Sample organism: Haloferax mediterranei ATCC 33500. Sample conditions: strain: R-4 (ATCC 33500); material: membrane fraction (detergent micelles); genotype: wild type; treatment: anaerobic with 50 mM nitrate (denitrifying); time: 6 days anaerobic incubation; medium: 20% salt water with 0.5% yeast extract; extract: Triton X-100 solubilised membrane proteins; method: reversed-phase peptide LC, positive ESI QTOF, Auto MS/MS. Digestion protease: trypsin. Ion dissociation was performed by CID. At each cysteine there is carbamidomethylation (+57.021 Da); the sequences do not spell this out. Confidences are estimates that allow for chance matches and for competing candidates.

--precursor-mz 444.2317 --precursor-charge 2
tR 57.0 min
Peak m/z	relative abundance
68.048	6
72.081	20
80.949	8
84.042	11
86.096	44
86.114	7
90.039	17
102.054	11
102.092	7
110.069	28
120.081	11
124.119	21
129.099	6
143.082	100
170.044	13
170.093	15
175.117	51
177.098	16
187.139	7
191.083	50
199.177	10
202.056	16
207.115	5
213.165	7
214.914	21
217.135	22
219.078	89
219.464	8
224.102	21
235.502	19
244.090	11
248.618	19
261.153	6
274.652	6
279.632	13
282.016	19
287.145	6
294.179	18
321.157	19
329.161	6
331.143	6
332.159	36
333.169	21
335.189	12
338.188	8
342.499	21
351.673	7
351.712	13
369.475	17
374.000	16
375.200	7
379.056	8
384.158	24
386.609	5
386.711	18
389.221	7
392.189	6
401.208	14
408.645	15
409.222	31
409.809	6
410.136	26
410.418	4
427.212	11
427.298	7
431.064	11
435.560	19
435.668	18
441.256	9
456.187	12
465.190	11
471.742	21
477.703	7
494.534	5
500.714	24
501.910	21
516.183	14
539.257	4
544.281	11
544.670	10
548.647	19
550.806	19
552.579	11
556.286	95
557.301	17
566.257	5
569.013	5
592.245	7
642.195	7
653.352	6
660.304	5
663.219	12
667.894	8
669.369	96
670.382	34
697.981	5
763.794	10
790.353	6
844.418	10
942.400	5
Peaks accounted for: 669.369 -> y5, 556.286 -> y4, 219.078 -> b2, 175.117 -> y1, 191.083 -> a2, 86.096 -> immonium L/I, 332.159 -> b3, 409.222 -> y3, 321.157 -> y2-NH3, 335.189 -> y5^2, 120.081 -> immonium F, 338.188 -> y2, 392.189 -> y3-NH3, 539.257 -> y4-NH3
Suggested sequence: SMLFAYR 90%
Modifications: none; Calculated monoisotopic mass: 886.4371 Da; Mass error: +13.2 ppm; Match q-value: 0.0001; Observed mass: 886.449 Da; Residues the ladder does not order: S1-M2